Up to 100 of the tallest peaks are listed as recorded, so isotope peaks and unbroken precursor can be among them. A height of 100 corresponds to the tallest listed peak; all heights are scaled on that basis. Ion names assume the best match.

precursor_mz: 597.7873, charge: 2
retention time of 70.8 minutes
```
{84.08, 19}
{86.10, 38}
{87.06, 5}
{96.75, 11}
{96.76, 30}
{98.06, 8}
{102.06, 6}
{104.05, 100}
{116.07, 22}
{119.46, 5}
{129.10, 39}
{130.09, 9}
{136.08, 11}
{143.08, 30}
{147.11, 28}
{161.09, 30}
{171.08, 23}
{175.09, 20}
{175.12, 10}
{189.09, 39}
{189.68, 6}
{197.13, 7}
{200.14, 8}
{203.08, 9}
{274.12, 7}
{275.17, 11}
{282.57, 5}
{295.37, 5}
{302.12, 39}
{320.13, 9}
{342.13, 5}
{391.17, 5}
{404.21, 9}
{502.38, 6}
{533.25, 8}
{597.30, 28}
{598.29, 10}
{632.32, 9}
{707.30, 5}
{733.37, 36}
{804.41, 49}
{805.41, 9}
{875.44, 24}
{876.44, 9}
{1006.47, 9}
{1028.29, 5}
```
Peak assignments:
y1	147.11
y3	275.17
y4	404.21
y5	533.25
y6	632.32
y7	733.37
y8	804.41
y9	875.44
y10	1006.47
b2	189.09
b3	320.13
b4	391.17
y1-H2O	129.10
y1-NH3	130.09
y2-H2O	200.14
b2-H2O	171.08
b3-H2O	302.12
a2	161.09
int(AA)	143.08
int(MA-CO)	175.09
int(MA)	203.08
int(MAA)	274.12
Imm-K-NH3	84.08
Imm-E	102.06
Imm-M	104.05
y8+i	805.41
y9+i	876.44
Interpretation: STMAATVEEGAK - 0.99
Mods: none
Theoretical neutral mass: 1193.5598 Da
Intensity explained: 73%
Source protein: Uncharacterized protein (TRIADDRAFT_64030, B3S004)
Residues the ladder does not order: S1-T2, G10-A11

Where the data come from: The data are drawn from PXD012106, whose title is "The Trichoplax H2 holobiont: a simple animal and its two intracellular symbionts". Source species: Trichoplax sp. H2. Sample details: material: whole animals. The digesting enzyme was trypsin. Peptides were fragmented with HCD and the spectra were recorded on Q Exactive.